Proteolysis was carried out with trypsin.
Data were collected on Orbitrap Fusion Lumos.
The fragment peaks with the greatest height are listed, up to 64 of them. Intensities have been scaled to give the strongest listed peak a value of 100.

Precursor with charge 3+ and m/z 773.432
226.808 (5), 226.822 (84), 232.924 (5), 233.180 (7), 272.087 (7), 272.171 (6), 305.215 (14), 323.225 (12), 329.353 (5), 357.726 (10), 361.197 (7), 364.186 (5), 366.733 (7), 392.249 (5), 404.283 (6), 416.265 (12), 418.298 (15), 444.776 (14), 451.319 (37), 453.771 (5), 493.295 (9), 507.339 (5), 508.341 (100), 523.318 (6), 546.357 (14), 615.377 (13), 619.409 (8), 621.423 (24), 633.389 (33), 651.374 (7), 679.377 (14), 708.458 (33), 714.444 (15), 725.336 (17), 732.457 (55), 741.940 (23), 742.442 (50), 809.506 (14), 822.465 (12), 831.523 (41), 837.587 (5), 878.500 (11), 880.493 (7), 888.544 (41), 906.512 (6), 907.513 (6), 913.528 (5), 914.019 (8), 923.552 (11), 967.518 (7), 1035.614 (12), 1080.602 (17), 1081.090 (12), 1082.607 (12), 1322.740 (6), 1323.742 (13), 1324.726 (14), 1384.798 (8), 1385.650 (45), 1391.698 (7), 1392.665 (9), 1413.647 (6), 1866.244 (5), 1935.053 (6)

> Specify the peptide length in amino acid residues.
A total of 18 residues.

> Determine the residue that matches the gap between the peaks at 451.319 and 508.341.
Difference 57.022, in line with glycine (G) (residue mass 57.021).

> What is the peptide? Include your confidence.
1. [+304.2071]-LGASVVGFSDSANTSLGK[+304.2071]: 99%

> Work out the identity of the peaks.
y1 = 451.32, y2 = 508.34, y3 = 621.42, y4 = 708.46, y5 = 809.51, y6 = 923.55, b1 = 418.30, b3 = 546.36, b4 = 633.39, b5 = 732.46, b6 = 831.52, b7 = 888.54, b8 = 1035.61, b4-H2O = 615.38, b5-H2O = 714.44, intact tag = 305.22

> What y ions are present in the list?
y1, y2, y3, y4, y5 and y6.